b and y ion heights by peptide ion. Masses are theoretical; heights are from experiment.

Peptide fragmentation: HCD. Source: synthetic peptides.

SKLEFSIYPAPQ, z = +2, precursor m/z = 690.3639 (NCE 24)
147.08 120 y1
216.13 10 b2
244.13 999 y2
315.17 30 y3
412.22 210 y4
458.26 20 b4
575.28 160 y5
605.33 50 b5
617.33 30 b11²⁺
692.36 20 b6
775.40 20 y7
805.45 140 b7
968.51 180 b8
1136.60 539 b10
1233.65 20 b11

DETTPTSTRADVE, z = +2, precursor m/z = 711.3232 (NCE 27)
148.06 80 y1
245.08 460 b2
247.13 80 y2
346.12 240 b3
447.17 80 b4
488.24 629 y9²⁺
538.76 130 y10²⁺
588.26 10 b11²⁺
589.29 40 y5
690.34 40 y6
777.37 60 y7
878.42 50 y8
975.47 999 y9
1076.52 100 y10
1175.52 40 b11
1177.57 60 y11
1274.59 20 b12

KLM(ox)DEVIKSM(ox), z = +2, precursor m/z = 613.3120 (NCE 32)
166.05 381 y1
242.19 286 b2
253.09 999 y2
381.18 761 y3
389.22 95 b3
492.72 32 y8²⁺
494.26 333 y4
504.25 190 b4
530.79 238 b9²⁺
593.33 159 y5
633.29 143 b5
722.38 159 y6
732.36 476 b6
837.40 206 y7
845.44 634 b7
973.54 190 b8
984.44 190 y8
1060.57 32 b9
1097.52 111 y9

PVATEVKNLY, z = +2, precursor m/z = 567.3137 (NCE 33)
182.08 210 y1
197.13 999 b2
268.17 400 b3
295.17 110 y2
363.21 20 b7²⁺
369.21 90 b4
409.21 40 y3
420.23 120 b8²⁺
476.78 80 b9²⁺
498.26 220 b5
537.30 360 y4
597.32 220 b6
636.37 180 y5
725.42 150 b7
765.41 80 y6
839.46 110 b8
866.46 170 y7
937.50 400 y8
952.55 60 b9
1036.57 100 y9

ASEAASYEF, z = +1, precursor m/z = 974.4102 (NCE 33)
159.08 190 b2
288.12 999 b3
295.13 160 y2
359.16 759 b4
430.19 210 b5
517.23 130 b6

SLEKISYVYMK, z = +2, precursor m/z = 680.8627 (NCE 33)
147.11 799 y1
201.12 829 b2
278.15 749 y2
330.17 250 b3
441.22 589 y3
458.26 180 b4
516.28 230 y8²⁺
540.29 200 y4
571.34 380 b5
580.80 140 y9²⁺
637.35 50 y10²⁺
658.38 110 b6
703.35 220 y5
790.38 999 y6
821.44 210 b7
903.46 979 y7
920.51 330 b8
1031.56 350 y8
1083.57 200 b9
1160.60 400 y9

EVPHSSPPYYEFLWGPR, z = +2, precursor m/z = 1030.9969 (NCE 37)
175.12 70 y1
229.12 100 b2
272.17 30 y2
329.19 100 y3
463.23 60 b4
515.27 90 y4
550.26 40 b5
628.36 50 y5
664.33 30 y10²⁺
712.85 190 y11²⁺
775.42 140 y6
904.47 50 y7
1067.53 120 y8
1230.59 60 y9
1327.65 310 y10
1424.70 999 y11
1511.73 330 y12
1598.76 430 y13
1735.82 50 y14

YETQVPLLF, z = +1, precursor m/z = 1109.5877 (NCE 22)
279.17 30 y2
293.11 20 b2
394.16 10 b3
489.31 999 y4
522.22 110 b4
588.38 90 y5
621.29 639 b5
716.43 20 y6
718.34 30 b6
817.48 30 y7
831.42 110 b7
944.51 450 b8

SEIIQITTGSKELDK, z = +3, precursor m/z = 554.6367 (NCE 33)
147.11 260 y1
217.08 999 b2
262.14 90 y2
330.17 280 b3
375.22 60 y3
388.71 30 y7²⁺
439.23 70 y8²⁺
443.25 30 b4
489.76 140 y9²⁺
504.27 60 y4
546.30 180 y10²⁺
571.31 30 b5
610.33 440 y11²⁺
632.36 30 y5
666.87 450 y12²⁺
719.39 50 y6
723.41 260 y13²⁺
776.41 160 y7
877.46 190 y8
978.51 490 y9
1091.59 360 y10
1219.65 80 y11

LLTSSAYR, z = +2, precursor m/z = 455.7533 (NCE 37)
175.12 230 y1
227.18 160 b2
328.22 10 b3
338.18 50 y2
409.22 60 y3
496.25 180 y4
583.28 320 y5
684.33 999 y6
797.42 160 y7